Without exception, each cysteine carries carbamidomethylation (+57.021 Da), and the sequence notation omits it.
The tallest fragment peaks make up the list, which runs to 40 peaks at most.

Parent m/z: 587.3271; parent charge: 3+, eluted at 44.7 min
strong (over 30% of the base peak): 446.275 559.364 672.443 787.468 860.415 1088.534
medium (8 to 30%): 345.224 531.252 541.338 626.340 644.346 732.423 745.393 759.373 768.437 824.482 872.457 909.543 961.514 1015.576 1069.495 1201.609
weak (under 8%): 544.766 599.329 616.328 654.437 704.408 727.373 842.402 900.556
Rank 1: TDKWITDLDLLTGLR, probability 99%
Monoisotopic mass: 1758.9516 Da; Bonds covered: 9 of 14; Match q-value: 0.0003
Labelled peaks: [(345.224, "y_3"), (446.275, "y_4"), (531.252, "b_4"), (541.338, "y_5-H2O"), (544.766, "b_9++"), (559.364, "y_5"), (626.340, "b_5-H2O"), (644.346, "b_5"), (654.437, "y_6-H2O"), (672.443, "y_6"), (727.373, "b_6-H2O"), (745.393, "b_6"), (787.468, "y_7"), (842.402, "b_7-H2O"), (860.415, "b_7"), (900.556, "y_8"), (1015.576, "y_9"), (1088.534, "b_9"), (1201.609, "b_10")]

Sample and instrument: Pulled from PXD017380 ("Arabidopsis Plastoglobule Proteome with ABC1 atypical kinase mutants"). Sample: Arabidopsis thaliana. The sample: strain: Col-0; time: 2.5 weeks growth; medium: soil, 16 hour photoperiod. Proteins were digested with trypsin. Instrument for these spectra: Q Exactive.